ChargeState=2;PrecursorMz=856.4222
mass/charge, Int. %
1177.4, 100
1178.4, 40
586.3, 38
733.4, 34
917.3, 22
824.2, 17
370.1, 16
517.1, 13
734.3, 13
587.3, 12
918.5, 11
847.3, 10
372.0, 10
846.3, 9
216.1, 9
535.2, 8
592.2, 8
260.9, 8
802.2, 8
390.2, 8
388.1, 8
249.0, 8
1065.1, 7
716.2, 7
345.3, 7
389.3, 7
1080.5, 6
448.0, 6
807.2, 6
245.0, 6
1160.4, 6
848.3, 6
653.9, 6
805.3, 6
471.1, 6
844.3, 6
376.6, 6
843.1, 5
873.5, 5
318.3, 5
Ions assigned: 370.1 b4-H2O | 388.1 b4 | 390.2 y3 | 471.1 y4-H2O | 517.1 b5-H2O | 535.2 b5 | 586.3 y5 | 587.3 y5 isotope | 653.9 y11-H2O^2 | 733.4 y6 | 734.3 y6 isotope | 846.3 y7 | 847.3 parent-H2O^2 | 917.3 y8 | 918.5 y8 isotope | 1080.5 y9 | 1177.4 y10 | 1178.4 y10 isotope
Candidates, best first:
  ATNTM(ox)PYAIFPVENK [confident, 99%]
Modifications: oxidation on M5
Calculated mass: 1710.8287 Da
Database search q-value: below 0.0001
Species: Filifactor alocis
Observed mass: 1710.830 Da
Order taken from the database: A1-T4, P11-V12, E13-K15

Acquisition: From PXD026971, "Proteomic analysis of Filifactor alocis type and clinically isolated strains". Sample species: Filifactor alocis. The sample: material: cells; medium: fastidious anaerobe agar; time: 3 days; extract: tryptic digest (PreOmics iST). Proteins were subjected to digestion with trypsin. Spectra were recorded on Orbitrap Fusion using HCD fragmentation. Fragment tolerance: 0.5 m/z.